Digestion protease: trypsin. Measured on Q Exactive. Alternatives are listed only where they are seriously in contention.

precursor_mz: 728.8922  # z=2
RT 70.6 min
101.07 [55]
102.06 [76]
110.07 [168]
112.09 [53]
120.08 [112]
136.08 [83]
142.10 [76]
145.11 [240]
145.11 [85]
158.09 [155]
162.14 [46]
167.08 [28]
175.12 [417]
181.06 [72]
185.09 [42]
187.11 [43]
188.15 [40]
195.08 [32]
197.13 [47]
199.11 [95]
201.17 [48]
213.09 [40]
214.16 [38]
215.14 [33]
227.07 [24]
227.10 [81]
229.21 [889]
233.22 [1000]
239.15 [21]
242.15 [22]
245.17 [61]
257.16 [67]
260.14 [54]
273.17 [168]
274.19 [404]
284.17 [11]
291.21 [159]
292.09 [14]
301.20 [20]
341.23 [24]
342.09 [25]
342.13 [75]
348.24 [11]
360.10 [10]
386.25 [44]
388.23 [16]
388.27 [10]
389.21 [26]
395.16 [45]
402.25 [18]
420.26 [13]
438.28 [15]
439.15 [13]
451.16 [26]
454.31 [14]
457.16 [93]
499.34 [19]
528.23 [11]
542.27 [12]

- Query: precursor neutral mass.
  Computed: 1455.770 Da. Method: (m/z − 1.00728) × 2.

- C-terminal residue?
  Arginine, R.

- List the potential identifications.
  (+144.10)-QLLIDPEDDVR (very high)

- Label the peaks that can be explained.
  y1 = 175.12; y2 = 274.19; y3 = 389.21; b1 = 273.17; b2 = 386.25; b3 = 499.34; y1-NH3 = 158.09; y2-NH3 = 257.16; a1 = 245.17; int. EDD-H2O = 342.09; int. DPE = 342.13; int. EDD = 360.10; int. DPED = 457.16; imm Q = 101.07; imm E = 102.06; imm R-NH3 = 112.09; whole tag = 145.11

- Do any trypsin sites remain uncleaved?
  None present.

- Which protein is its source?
  Cadherin-2 (Cdh2, P15116), residues 757 to 767 (other genes whose proteins hold it: 1).

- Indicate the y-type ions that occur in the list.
  y1, y2 and y3.

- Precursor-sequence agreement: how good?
  The error is +0.5 ppm, given a calculated m/z of 728.8918.